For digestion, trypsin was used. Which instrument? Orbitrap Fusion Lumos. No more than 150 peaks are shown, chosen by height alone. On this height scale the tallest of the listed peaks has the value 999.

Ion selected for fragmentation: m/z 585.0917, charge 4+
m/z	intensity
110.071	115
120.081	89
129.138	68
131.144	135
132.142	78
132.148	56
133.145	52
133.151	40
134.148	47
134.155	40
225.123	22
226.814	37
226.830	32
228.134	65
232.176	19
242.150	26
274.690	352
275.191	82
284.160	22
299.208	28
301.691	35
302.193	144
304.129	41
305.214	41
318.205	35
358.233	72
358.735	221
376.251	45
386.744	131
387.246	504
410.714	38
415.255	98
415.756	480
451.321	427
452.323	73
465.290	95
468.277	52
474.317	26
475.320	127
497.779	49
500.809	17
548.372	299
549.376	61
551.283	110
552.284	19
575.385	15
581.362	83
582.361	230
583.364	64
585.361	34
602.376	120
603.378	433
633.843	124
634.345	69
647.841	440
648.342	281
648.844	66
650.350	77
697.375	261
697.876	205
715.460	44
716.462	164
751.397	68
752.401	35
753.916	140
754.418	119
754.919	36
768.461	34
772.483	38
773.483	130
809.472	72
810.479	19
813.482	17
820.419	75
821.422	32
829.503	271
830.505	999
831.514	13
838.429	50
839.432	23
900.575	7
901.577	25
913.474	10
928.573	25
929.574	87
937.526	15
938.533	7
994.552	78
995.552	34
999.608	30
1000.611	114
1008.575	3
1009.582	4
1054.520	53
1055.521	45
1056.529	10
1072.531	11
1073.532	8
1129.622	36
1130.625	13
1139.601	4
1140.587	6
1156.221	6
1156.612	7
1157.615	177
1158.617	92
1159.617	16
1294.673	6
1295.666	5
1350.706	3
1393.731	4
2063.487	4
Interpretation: [TMTpro]-YLLDQGYHVIPVSPK[TMTpro] (0.99)
Calculated mass: 2336.3389 Da | Explained intensity: 47% | Backbone bonds with an ion: 12 of 14 | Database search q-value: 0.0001
Fragment annotation:
- 451.321: y1 +K[TMTpro]
- 548.372: y2 +P
- 274.690: y2^2+
- 318.205: y3^2+ +S
- 468.277: b1 +[TMTpro]-Y
- 581.362: b2 +L
- 809.472: b4 +LD
- 937.526: b5 +Q
- 994.552: b6 +G
- 1157.615: b7 +Y
- 1294.673: b8 +H
- 647.841: b8^2+
- 1393.731: b9 +V
- 697.375: b9^2+
- 753.916: b10^2+ +I
- 716.462: y4-H2O
- 358.735: y4-H2O^2+
- 582.361: y8-NH3^2+
- 1139.601: b7-H2O
- 1140.587: b7-NH3
- 1129.622: a7
- 284.160: int. PVS
- 110.071: Imm-H
- 305.214: cleaved tag
- 129.138: reporter
- 131.144: reporter
- 132.142: reporter
- 132.148: reporter
- 133.145: reporter
- 133.151: reporter
- 134.148: reporter
- 134.155: reporter
- 275.191: y2^2+ isotope
- 452.323: y1 isotope
- 549.376: y2 isotope
- 648.342: b8^2+ isotope
- 648.844: b8^2+ 2nd isotope
- 697.876: b9^2+ isotope
- 754.418: b10^2+ isotope
- 754.919: b10^2+ 2nd isotope
- 810.479: b4 isotope
- 938.533: b5 isotope
- 995.552: b6 isotope
- 1130.625: a7 isotope
- 1158.617: b7 isotope
- 1159.617: b7 2nd isotope
- 1295.666: b8 isotope
Apparently also in the isolation window: [TMTpro]-MDVTSFSVMK[TMTpro], 3+, precursor 584.99. Ions: b2 551.283, b3 650.350, b4 751.397, y4 768.461, b5 838.429, b7 1072.531